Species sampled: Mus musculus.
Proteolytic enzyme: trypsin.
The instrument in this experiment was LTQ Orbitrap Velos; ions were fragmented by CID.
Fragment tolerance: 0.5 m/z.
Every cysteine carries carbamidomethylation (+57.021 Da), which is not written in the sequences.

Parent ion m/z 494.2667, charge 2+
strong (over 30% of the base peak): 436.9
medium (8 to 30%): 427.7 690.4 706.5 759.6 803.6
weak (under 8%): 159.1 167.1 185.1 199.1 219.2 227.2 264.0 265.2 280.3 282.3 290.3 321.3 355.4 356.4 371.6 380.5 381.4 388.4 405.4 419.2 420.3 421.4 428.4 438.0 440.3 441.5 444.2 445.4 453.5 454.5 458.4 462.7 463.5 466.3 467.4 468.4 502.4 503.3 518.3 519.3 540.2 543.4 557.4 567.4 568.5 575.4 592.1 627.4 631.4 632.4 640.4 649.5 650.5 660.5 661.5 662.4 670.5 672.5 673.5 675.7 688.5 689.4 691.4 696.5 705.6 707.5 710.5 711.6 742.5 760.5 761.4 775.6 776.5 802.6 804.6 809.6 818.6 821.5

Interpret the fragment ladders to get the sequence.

In neutral form, the 2+ precursor at m/z 494.2667 has a mass of 986.519 Da.

In the y series, reading runs from the C-terminus and begins at water plus a proton (19.018):
y(n) 185.1: +166.1 = a gap, left open
y(n) 445.4: +260.3 = perhaps E + M, or F + L/I, or L/I + M(+15.99), or P + Y (order unknown)
y(n) 502.4: +57.0 = G
y(n) 649.5: +147.1 = F
y(n) 706.5: +57.0 = G
Remainder from the last y ion to MH+: 281.0 = a gap, left open

The b ladder begins at 1.007 (a proton) and is read from the N-terminus:
b(n) 690.4: +689.4 = a gap, left open
b(n) 803.6: +113.2 = L/I
Last b ion to whole peptide (MH+, less water): 165.9 = a gap, left open

Joining the ladders at b 690.4 and y 445.4: 147.3 = F

What the steps support is <281.0>GFGFL<166.1>; they leave the rest open. Leu and Ile weigh the same, so both are written L.

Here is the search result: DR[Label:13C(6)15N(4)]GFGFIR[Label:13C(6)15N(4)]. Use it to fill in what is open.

281.0 Da is DR[Label:13C(6)15N(4)], whose residues add up to 281.136.
166.1 Da is R[Label:13C(6)15N(4)], whose residues add up to 166.109.
Its calculated mass is 986.520 Da, and the precursor gives 986.519.

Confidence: 99%
Interpreted peaks:
m/z 185.1: y1
m/z 265.2: b2-NH3
m/z 428.4: y3-NH3
m/z 436.9: y7++
m/z 445.4: y3
m/z 468.4: b4-H2O
m/z 502.4: y4
m/z 503.3: y4 iso1
m/z 631.4: y5-H2O
m/z 649.5: y5
m/z 650.5: y5 iso1
m/z 688.5: y6-H2O
m/z 690.4: b6
m/z 691.4: b6 iso1
m/z 706.5: y6
m/z 707.5: y6 iso1
m/z 803.6: b7
m/z 804.6: b7 iso1